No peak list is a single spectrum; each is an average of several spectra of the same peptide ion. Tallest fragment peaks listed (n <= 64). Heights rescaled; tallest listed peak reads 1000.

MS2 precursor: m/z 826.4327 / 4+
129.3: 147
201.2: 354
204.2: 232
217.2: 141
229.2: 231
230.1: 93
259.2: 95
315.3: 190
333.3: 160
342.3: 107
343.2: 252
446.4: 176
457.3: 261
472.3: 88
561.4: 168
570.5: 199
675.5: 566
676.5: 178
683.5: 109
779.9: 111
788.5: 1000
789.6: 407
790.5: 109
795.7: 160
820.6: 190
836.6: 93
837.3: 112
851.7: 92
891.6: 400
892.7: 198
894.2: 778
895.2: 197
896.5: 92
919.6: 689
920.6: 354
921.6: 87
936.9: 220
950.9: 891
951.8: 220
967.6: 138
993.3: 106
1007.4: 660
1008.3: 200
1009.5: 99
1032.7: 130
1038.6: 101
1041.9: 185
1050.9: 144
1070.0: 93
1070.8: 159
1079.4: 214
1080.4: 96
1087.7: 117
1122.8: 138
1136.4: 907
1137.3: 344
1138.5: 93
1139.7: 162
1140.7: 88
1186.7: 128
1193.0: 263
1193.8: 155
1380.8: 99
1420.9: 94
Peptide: DLLDILHAPVVYAHNDLLSGNLMLNDLEGK
Est. probability: 0.99
Other contenders: nothing close
Modified residues: none
Chemical formula: C147H236N38O46S
Calculated monoisotopic mass: 3301.7017 Da
Peaks accounted for:
mz,ion
201.2,a2
204.2,y2
229.2,b2
315.3,y3-H2O
333.3,y3
342.3,b3
446.4,y4
457.3,b4
561.4,y5
570.5,b5
675.5,y6
676.5,y6 13C
683.5,b6
788.5,y7
789.6,y7 13C
795.7,b22³⁺
820.6,b7
836.6,b15²⁺
891.6,b8
892.7,b8 13C
894.2,b16²⁺
919.6,y8
920.6,y8 13C
950.9,b17²⁺
1007.4,b18²⁺
1032.7,y9
1041.9,b19-H2O²⁺
1050.9,b19²⁺
1079.4,b20²⁺
1087.7,b10
1136.4,b21²⁺
1186.7,b11
1193.0,b22²⁺
1420.9,b13

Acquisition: Biological source: Zea mays. The method of fragmentation was HCD. Fragment m/z values are accurate only to about 0.5.